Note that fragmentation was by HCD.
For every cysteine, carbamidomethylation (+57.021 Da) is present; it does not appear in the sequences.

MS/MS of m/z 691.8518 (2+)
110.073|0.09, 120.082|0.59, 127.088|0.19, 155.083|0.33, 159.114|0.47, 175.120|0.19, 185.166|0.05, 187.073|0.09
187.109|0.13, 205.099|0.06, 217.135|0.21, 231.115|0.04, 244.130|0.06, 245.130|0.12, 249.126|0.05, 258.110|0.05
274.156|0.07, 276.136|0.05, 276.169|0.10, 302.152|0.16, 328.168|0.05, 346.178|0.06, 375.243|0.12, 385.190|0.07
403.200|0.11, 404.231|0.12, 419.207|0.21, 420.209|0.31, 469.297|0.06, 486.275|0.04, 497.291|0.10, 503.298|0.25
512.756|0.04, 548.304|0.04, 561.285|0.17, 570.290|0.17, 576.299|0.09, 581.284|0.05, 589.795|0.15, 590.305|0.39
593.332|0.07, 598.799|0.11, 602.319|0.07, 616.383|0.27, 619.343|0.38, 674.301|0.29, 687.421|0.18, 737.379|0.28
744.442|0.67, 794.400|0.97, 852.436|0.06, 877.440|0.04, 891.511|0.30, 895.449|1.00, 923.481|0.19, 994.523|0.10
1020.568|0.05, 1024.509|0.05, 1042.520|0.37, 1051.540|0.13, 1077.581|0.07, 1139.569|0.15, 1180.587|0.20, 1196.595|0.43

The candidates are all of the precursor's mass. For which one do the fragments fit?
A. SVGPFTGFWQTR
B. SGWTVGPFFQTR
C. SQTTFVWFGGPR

SVGPFTGFWQTR, candidate A.

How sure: 99%
Peak annotations:
895.449 y7
794.400 y6
120.082 immonium F
159.114 a2
1196.595 y10
590.305 y4
1042.520 y8
155.083 int(GP)
737.379 y5
217.135 int(PF-CO)
127.088 int(GP-CO)
175.120 y1
570.290 y9++
561.285 y9-H2O++
302.152 int(GPF)
589.795 y10-H2O++
1139.569 y9
187.109 b2
404.231 y3
245.130 int(PF)
403.200 int(GPFT)
598.799 y10++
276.169 y2
346.178 int(PFT)
205.099 int(GF)
244.130 b3
1024.509 y8-H2O
249.126 int(FT)
328.168 int(PFT-H2O)
877.440 y7-H2O
512.756 y8-H2O++
231.115 int(FT-H2O)